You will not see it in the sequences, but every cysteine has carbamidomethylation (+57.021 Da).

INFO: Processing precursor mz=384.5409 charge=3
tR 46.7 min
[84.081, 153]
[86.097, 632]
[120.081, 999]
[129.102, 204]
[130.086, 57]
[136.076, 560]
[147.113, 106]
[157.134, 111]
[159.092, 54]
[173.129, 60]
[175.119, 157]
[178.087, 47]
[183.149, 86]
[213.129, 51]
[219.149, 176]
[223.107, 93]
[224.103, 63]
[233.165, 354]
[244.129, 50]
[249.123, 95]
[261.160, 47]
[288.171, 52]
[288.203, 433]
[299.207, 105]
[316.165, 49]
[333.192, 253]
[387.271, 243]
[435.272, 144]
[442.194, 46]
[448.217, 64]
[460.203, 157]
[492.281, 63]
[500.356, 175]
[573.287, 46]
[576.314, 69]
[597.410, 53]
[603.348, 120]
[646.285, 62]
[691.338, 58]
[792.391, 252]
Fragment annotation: 147.113 [y1] | 333.192 [y2] | 448.217 [y3] | 691.338 [y5] | 792.391 [y6] | 576.314 [b5] | 129.102 [y1-H2O] | 130.086 [y1-NH3] | 316.165 [y2-NH3] | 219.149 [a2] | 233.165 [int. FI-CO] | 244.129 [int. DK] | 261.160 [int. FI] | 460.203 [int. TDKD] | 84.081 [Imm-K-NH3] | 86.097 [Imm-L/I] | 120.081 [Imm-F] | 159.092 [Imm-W]
Top candidate: VFITDKDWK - confident
Chemical formula: C55H82N12O15 | Matched intensity: 57% | Cleavages seen: 6 of 8 | Source protein: Inorganic pyrophosphatase (DPMN_024284, A0A9D4LPG1) | Location: 18-26 | Protein's organism: Dreissena polymorpha | Observed mass: 1150.601 Da

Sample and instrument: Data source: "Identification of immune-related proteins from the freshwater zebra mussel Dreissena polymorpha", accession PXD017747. Taxonomy: Dreissena polymorpha. The proteins were cleaved with trypsin. MS/MS acquired on Q Exactive HF.